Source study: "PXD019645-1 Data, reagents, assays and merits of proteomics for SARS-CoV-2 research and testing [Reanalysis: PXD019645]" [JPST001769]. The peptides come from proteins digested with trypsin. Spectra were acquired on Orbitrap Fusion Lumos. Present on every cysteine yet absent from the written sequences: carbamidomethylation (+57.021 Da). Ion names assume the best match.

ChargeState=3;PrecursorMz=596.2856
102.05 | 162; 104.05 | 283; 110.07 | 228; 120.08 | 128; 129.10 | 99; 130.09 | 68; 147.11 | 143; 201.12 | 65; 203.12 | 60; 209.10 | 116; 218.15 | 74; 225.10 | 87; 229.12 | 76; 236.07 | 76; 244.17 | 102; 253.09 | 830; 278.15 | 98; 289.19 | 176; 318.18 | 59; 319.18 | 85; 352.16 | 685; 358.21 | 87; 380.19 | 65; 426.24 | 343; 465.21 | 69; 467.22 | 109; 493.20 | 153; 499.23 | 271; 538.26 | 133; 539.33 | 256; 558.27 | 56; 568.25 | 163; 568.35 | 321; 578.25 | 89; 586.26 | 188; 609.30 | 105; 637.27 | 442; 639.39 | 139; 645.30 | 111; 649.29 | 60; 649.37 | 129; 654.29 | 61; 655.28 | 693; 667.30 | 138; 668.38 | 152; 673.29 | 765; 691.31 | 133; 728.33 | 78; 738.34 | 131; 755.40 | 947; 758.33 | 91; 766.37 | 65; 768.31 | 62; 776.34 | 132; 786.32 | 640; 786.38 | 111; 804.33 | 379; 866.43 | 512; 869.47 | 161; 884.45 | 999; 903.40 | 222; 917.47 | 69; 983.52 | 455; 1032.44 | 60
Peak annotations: y1 +K at 147.11, y2 +A at 218.15, y3 +A at 289.19, y4 +H at 426.24, y5 +L at 539.33, y7 +SE at 755.40, y8 +E at 884.45, y9 +V at 983.52, b2 +DH at 253.09, b3 +V at 352.16, b4 +F at 499.23, b5 +S at 586.26, b6 +S at 673.29, b7 +M at 804.33, b8 +V at 903.40, b9 +E at 1032.44, y1-H2O at 129.10, y1-NH3 at 130.09, y2-NH3 at 201.12, y8-H2O at 866.43, b5-H2O at 568.25, b6-H2O at 655.28, b7-H2O at 786.32, b14-H2O++ at 776.34, a2 at 225.10, a5 at 558.27, a6 at 645.30, int. HA at 209.10, int. VE at 229.12, int. ELH at 380.19, int. SELH at 467.22, immonium E at 102.05, immonium M at 104.05, immonium H at 110.07, immonium F at 120.08
Sequence: DHVFSSMVESELHAAK
How sure: 99%
Chemical formula: C77H119N21O26S | Mass error: -0.3 ppm | Explained intensity: 75% | Bonds covered: 13 of 15 | Neutral mass: 1785.835 Da